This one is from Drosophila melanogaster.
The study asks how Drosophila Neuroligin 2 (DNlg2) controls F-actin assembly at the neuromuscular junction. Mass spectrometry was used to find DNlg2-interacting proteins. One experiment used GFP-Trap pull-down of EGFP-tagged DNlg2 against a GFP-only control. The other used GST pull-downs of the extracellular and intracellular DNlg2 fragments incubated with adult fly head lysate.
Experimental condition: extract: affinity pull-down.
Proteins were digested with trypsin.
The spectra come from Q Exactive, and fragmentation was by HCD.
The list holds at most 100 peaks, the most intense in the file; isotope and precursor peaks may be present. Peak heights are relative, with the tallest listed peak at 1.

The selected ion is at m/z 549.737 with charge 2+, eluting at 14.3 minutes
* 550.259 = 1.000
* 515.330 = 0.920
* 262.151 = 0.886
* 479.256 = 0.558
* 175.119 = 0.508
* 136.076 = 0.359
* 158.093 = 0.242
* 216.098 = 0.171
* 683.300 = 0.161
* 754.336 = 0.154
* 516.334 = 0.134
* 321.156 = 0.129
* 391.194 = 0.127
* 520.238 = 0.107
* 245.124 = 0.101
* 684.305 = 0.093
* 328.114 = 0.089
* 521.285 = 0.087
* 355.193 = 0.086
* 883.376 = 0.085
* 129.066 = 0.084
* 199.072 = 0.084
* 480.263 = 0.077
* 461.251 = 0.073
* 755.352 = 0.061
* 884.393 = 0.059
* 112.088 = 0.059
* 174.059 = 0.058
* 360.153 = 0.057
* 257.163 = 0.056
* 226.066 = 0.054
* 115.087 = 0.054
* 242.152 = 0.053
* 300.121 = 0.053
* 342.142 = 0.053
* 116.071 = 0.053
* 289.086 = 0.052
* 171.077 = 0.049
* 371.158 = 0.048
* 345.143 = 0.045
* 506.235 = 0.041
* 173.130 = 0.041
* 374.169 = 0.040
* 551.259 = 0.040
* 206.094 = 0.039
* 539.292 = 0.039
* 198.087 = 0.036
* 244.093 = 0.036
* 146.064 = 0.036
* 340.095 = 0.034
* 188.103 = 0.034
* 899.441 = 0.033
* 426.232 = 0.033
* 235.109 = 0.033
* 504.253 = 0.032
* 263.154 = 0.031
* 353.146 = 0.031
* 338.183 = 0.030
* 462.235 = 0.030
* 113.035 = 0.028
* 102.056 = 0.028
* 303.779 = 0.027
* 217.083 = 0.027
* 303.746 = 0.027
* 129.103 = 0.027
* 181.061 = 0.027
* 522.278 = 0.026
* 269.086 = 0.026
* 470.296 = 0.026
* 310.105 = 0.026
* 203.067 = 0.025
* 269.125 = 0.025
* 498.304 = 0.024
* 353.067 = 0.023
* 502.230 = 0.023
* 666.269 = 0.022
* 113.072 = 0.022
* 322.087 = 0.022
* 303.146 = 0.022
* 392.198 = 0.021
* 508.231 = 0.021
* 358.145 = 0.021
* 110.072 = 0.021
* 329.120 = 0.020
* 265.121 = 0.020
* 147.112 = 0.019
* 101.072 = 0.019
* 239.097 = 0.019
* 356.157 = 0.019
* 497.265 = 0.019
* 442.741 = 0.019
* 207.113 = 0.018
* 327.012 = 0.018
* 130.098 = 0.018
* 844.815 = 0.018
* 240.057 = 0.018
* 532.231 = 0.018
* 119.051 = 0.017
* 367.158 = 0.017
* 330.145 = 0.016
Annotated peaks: [(175.119, "y1 +R"), (391.194, "y3 +SE"), (520.238, "y4 +E"), (683.300, "y5 +Y"), (754.336, "y6 +A"), (883.376, "y7 +E"), (216.098, "b2 +TN"), (345.143, "b3 +E"), (158.093, "y1-NH3"), (374.169, "y3-NH3"), (502.230, "y4-H2O"), (666.269, "y5-NH3"), (198.087, "b2-H2O"), (199.072, "b2-NH3"), (328.114, "b3-NH3"), (188.103, "a2"), (102.056, "imm. E"), (112.088, "imm. R-NH3"), (136.076, "imm. Y"), (329.120, "b3-NH3 iso1"), (392.198, "y3 iso1"), (684.305, "y5 iso1")]
Plausible peptides:
1. TNEAYESER 0.99
Modifications: none
Theoretical neutral mass: 1097.4625 Da
Intensity explained: 29%
Cleavages seen: 6 of 8
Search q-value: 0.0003
Protein: GH10249p (Vmat, Q8IH57)
Organism: Drosophila melanogaster
Precursor neutral mass: 1097.459 Da
Stretches of unproven order: T1-N2, S7-E8